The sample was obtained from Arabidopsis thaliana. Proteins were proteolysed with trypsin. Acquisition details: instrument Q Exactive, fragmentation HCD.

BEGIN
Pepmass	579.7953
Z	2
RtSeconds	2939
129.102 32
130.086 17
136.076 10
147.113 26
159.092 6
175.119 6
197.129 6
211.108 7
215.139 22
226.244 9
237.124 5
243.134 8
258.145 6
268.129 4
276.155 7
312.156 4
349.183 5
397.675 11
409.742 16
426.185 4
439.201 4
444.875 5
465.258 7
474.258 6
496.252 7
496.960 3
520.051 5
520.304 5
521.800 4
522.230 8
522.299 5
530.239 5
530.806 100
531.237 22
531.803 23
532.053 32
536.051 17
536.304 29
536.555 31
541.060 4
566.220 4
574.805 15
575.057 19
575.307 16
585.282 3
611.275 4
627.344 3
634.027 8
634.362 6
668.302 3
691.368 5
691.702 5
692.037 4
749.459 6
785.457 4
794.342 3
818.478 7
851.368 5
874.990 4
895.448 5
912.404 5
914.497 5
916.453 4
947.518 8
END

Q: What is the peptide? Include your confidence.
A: LES[Phospho]FKVVEK (secure)

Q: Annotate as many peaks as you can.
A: 530.806 -> precursor-H3PO4²⁺; 129.102 -> y1-H2O; 147.113 -> y1; 215.139 -> a2; 130.086 -> y1-NH3; 409.742 -> y7-H3PO4²⁺; 243.134 -> b2; 947.518 -> y8-H3PO4; 818.478 -> y7-H3PO4; 276.155 -> y2; 749.459 -> y6; 258.145 -> y2-H2O; 474.258 -> y8-H3PO4²⁺; 914.497 -> b8-H3PO4; 312.156 -> b3-H3PO4; 785.457 -> b7-H3PO4; 916.453 -> y7

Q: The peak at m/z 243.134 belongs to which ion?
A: The signal at m/z 243.134 is annotated b2: the first 2 residues (LE), charge 1+.

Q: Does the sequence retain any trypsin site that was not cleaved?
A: 1 skipped, after K5.

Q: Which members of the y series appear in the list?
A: y1, y2, y6 and y7.